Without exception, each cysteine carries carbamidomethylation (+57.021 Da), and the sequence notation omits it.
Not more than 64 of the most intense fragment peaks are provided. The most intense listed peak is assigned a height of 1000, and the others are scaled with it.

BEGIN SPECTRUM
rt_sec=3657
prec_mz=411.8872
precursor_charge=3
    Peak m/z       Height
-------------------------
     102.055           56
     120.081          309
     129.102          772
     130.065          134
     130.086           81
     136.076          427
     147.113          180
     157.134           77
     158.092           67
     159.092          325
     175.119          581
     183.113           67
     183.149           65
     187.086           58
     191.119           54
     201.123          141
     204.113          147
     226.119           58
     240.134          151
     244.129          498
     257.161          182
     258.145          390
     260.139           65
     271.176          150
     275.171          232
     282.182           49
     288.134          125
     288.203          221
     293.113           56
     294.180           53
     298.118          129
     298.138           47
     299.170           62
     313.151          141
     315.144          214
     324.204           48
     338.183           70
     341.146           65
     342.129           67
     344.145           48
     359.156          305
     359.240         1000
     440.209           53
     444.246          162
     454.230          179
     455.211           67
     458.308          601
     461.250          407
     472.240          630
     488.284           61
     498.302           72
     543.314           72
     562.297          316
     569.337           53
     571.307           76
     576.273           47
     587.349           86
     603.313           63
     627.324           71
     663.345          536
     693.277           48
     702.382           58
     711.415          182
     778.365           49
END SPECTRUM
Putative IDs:
  KDDLVTTWQK, very high, 99%
Modifications: none
Chemical formula: C55H88N14O18
Monoisotopic mass: 1232.6401 Da
Mass error: -0.3 ppm
Measured neutral mass: 1232.640 Da
Residues the ladder does not order: K1-D2
Peak identities: 147.11 [y1] | 275.17 [y2] | 461.25 [y3] | 562.30 [y4] | 663.35 [y5] | 244.13 [b2] | 359.16 [b3] | 472.24 [b4] | 571.31 [b5] | 129.10 [y1-H2O] | 130.09 [y1-NH3] | 257.16 [y2-H2O] | 258.15 [y2-NH3] | 226.12 [b2-H2O] | 341.15 [b3-H2O] | 342.13 [b3-NH3] | 454.23 [b4-H2O] | 455.21 [b4-NH3] | 444.25 [a4] | 543.31 [a5] | 344.15 [internal DDL] | 159.09 [Imm-W]

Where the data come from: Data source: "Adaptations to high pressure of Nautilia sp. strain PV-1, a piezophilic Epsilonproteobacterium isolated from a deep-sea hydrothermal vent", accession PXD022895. This sample is of Nautilia sp. PV-1 origin. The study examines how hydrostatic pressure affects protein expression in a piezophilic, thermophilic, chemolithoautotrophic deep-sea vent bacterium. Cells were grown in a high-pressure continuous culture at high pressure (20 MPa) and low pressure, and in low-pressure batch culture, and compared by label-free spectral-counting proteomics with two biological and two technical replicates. Conditions of this sample: strain: PV-1; material: cells; genome: NZ_CP026530. Proteolytic enzyme: trypsin. Instrument for these spectra: Q Exactive HF.